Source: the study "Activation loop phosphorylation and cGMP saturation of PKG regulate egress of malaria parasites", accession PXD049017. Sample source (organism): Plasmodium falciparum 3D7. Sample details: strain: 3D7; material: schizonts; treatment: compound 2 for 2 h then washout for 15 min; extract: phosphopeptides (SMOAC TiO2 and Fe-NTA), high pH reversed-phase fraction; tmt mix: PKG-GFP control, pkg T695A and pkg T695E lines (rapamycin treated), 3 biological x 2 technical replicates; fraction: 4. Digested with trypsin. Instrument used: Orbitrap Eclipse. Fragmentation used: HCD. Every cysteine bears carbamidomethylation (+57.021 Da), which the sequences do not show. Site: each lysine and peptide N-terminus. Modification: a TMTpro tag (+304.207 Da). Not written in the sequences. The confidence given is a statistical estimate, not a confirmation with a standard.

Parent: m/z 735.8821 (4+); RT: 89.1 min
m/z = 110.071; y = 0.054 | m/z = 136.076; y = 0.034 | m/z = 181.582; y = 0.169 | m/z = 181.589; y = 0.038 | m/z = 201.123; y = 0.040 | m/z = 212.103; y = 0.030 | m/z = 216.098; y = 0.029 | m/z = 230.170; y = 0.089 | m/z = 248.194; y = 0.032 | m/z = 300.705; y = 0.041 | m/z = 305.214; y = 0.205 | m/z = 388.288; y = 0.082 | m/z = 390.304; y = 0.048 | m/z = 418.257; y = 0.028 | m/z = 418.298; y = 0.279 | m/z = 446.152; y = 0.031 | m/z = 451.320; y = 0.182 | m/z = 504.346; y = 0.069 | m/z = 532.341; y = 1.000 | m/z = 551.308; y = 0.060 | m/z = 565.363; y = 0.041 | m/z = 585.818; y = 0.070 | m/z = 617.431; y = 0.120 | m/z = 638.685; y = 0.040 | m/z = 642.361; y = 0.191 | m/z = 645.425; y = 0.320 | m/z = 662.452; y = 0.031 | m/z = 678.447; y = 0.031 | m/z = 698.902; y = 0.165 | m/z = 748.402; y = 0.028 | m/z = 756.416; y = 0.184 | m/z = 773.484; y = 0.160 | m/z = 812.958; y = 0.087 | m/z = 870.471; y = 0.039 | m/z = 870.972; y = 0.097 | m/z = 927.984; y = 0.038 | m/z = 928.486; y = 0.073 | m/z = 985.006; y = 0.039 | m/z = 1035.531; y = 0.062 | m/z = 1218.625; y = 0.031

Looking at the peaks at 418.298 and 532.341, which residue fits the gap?
It works out to 114.043, which fits asparagine (N) (residue mass 114.043).

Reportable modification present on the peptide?
Yes; phosphorylation on S13.

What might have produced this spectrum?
{"LNIQTNDDLDILS(ph)HENRNK": "99%"}

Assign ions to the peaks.
451.320 [y_1] | 565.363 [y_2] | 418.257 [y_4^2] | 551.308 [y_6^2] | 418.298 [b_1] | 532.341 [b_2] | 645.425 [b_3] | 773.484 [b_4] | 1218.625 [b_8] | 585.818 [y_7-98^2] | 642.361 [y_8-98^2] | 698.902 [y_9-98^2] | 756.416 [y_10-98^2] | 812.958 [y_11-98^2] | 870.471 [y_12-98^2] | 927.984 [y_13-98^2] | 985.006 [y_14-98^2] | 1035.531 [y_15-98^2] | 390.304 [a_1] | 504.346 [a_2] | 617.431 [a_3] | 216.098 [internal TN] | 446.152 [internal TNDD] | 110.071 [immonium H] | 305.214 [tag ion] | 928.486 [y_13-98^2 13C]

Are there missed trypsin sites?
Number missed: 1, directly after R17.

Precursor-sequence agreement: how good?
By calculation the m/z is 735.8823, which means an error of -0.2 ppm.

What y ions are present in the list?
y1, y2, y4 and y6.